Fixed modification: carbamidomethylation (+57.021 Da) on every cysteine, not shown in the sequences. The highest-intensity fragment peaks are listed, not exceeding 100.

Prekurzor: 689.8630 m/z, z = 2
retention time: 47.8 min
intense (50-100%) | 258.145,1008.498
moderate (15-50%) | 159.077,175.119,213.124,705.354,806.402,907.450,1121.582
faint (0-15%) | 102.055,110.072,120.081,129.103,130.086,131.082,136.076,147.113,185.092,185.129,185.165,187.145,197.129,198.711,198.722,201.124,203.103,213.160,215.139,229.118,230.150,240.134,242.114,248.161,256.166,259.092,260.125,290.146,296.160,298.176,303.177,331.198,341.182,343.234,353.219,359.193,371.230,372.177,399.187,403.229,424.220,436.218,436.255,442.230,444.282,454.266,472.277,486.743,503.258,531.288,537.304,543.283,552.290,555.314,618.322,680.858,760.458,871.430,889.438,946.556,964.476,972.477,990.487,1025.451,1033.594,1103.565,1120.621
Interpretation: TGVITTTSSQLDR (prob. 99%)
Error: +1.1 ppm
Share of listed intensity explained: 78%
Taxon: Homo sapiens
Precursor neutral mass: 1377.711 Da
Residues whose order the peaks leave open: T1-G2
Peaks accounted for: 175.119 y1, 290.146 y2, 403.229 y3, 531.288 y4, 618.322 y5, 705.354 y6, 806.402 y7, 907.450 y8, 1008.498 y9, 1121.582 y10, 159.077 b2, 258.145 b3, 371.230 b4, 472.277 b5, 889.438 y8-H2O, 990.487 y9-H2O, 1103.565 y10-H2O, 552.290 y10-H2O²⁺, 240.134 b3-H2O, 353.219 b4-H2O, 454.266 b5-H2O, 555.314 b6-H2O, 131.082 a2, 230.150 a3, 343.234 a4, 444.282 a5, 680.858 precursor-H2O²⁺, 185.092 TT-H2O internal, 185.165 VI-CO internal, 187.145 IT-CO internal, 197.129 IT-H2O internal, 201.124 LD-CO internal, 203.103 TT internal, 213.160 VI internal, 215.139 IT internal, 229.118 LD internal

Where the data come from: The material is from Homo sapiens. The sample: material: saliva; clinical group: healthy; fraction: 2. Method used for fragmentation: HCD.